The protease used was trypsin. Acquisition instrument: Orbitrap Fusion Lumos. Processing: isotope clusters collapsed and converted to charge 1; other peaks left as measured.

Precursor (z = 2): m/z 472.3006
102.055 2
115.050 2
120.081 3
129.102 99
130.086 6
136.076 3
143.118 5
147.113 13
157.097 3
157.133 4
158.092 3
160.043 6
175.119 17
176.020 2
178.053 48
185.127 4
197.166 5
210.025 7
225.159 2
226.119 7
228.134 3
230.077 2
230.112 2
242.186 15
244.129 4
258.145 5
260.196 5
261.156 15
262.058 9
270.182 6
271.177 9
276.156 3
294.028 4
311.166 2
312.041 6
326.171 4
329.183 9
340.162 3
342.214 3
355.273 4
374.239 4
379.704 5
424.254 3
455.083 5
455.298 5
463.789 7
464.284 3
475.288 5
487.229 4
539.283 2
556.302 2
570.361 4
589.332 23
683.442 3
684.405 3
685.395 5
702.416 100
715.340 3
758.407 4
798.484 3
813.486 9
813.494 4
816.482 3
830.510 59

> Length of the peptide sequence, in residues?
8 amino acid residues.

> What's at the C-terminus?
Lysine (K).

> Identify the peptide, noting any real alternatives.
LKLNTLNK 99%

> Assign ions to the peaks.
129.102 (y1-18); 130.086 (y1-17); 147.113 (y1); 225.159 (b2-17); 228.134 (internal-LN); 242.186 (b2); 244.129 (y2-17); 261.156 (y2); 329.183 (internal-LNT); 355.273 (b3); 374.239 (y3); 463.789 (prec-17(2+)); 475.288 (y4); 570.361 (b5); 589.332 (y5); 683.442 (b6); 684.405 (y6-18); 685.395 (y6-17); 702.416 (y6); 813.486 (y7-17); 830.510 (y7)

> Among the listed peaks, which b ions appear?
b2, b3, b5 and b6.